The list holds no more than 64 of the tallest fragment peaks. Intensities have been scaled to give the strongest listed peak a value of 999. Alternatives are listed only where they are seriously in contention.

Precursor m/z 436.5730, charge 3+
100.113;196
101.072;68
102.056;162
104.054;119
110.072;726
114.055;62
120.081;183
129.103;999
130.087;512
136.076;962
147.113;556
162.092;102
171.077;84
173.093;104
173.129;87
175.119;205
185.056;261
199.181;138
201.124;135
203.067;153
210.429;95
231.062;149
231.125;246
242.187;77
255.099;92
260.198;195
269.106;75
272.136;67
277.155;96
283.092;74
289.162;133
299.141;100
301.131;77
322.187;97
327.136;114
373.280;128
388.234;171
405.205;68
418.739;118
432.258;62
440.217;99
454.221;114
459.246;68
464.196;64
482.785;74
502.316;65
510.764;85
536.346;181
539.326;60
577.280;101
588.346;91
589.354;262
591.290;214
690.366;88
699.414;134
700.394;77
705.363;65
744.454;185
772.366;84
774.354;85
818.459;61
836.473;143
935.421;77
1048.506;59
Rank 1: DDLKHYYLIK - almost certain
Calculated monoisotopic mass: 1306.6921 Da | Precursor mass error: +3.8 ppm | Matched intensity: 59% | Cleavages seen: 8 of 9 | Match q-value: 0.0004 | Measured neutral mass: 1306.697 Da | Order not shown by the fragments: none
Assigned peaks:
110.072 H immonium
129.103 y1-H2O
130.087 y1-NH3
136.076 Y immonium
147.113 y1
203.067 a2
231.062 b2
242.187 y2-H2O
260.198 y2
277.155 int YL
299.141 int YY-CO
301.131 int HY
327.136 int YY
373.280 y3
418.739 y6^2
440.217 int YYL
464.196 int HYY
482.785 y7^2
536.346 y4
539.326 y8^2
577.280 int HYYL
591.290 b5-H2O
699.414 y5
772.366 b6
836.473 y6
935.421 b7
1048.506 b8

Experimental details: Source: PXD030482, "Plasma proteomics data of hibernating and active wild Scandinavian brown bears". In terms of species, the sample is from Ursus arctos arctos. Recorded for this sample: material: blood plasma (EDTA); extract: 50K MWCO filter permeate. The enzyme used for digestion was trypsin. Recorded with HCD fragmentation (instrument: Q Exactive HF).